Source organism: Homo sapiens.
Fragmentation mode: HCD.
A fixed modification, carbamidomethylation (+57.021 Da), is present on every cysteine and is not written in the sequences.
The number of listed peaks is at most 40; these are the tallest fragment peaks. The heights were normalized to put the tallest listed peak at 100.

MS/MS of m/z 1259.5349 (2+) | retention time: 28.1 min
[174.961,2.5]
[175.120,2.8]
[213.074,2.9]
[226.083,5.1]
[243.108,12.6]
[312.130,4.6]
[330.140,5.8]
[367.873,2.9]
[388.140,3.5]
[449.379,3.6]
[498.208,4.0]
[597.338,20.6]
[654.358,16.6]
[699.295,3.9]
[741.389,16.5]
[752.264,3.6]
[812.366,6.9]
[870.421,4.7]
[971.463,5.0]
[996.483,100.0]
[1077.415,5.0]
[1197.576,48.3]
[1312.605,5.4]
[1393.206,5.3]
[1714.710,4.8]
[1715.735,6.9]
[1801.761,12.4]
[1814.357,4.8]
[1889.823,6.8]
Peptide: NQSWNSSGSEEDPETESGPPVER
Conf.: 99%
Modifications: none
Chemical formula: C102H152N30O45
Explained intensity: 54%
Protein: Ceramide transfer protein (CERT1, Q9Y5P4)
Position in protein: 4-26
Protein's organism: Homo sapiens
Observed mass: 2517.055 Da
Residues whose order the peaks leave open: N1-Q2, W4-S6, G8-E10, P13-E14, P19-E22
Assigned peaks: 175.120 [y_1], 226.083 [b_2-17], 243.108 [b_2], 312.130 [b_3-18], 330.140 [b_3], 498.208 [b_4-18], 597.338 [y_5], 654.358 [y_6], 699.295 [b_6-18], 741.389 [y_7], 870.421 [y_8], 971.463 [y_9], 1077.415 [b_10], 1197.576 [y_11], 1312.605 [y_12], 1714.710 [y_16], 1801.761 [y_17]